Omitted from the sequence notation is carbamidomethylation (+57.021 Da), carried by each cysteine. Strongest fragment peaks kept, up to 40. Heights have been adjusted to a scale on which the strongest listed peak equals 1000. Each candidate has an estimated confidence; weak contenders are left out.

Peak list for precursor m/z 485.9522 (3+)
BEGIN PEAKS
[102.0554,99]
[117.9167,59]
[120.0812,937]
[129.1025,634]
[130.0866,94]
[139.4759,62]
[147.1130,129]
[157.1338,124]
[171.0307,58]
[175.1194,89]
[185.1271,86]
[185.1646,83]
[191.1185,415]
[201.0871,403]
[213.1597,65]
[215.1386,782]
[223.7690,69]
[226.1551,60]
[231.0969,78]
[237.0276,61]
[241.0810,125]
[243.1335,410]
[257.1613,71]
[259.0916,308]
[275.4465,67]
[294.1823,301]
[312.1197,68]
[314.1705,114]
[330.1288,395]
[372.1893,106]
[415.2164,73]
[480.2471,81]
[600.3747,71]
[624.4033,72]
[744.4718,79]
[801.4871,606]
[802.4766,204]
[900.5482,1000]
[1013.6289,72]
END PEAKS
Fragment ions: [(102.0554, "E immonium"), (129.1025, "y1-H2O"), (130.0866, "y1-NH3"), (147.1130, "y1"), (215.1386, "a2"), (243.1335, "b2"), (312.1197, "EEA-H2O internal"), (314.1705, "EAI internal"), (330.1288, "EEA internal"), (372.1893, "y3-H2O"), (744.4718, "y6"), (801.4871, "y7"), (900.5482, "y8"), (1013.6289, "y9")]
Peptide call: IEEAIVGLLKQDK
Probability correct: 0.99
PTMs: none
Chemical formula: C65H114N16O21
Monoisotopic mass: 1454.8344 Da
Precursor mass error: +0.2 ppm
Matched intensity: 53%
Bonds covered: 6 of 12
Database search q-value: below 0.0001
Organism: Nitrososphaera viennensis

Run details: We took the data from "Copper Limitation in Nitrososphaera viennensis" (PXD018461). Taxon: Nitrososphaera viennensis EN76. Recorded for this sample: strain: EN76; material: cells; treatment: copper limitation (TETA chelator); time: 13 days; extract: TRIzol protein extract. The sample was digested using trypsin. Source instrument: Q Exactive Plus. Fragments with a clear isotope pattern were recalculated as singly charged ions.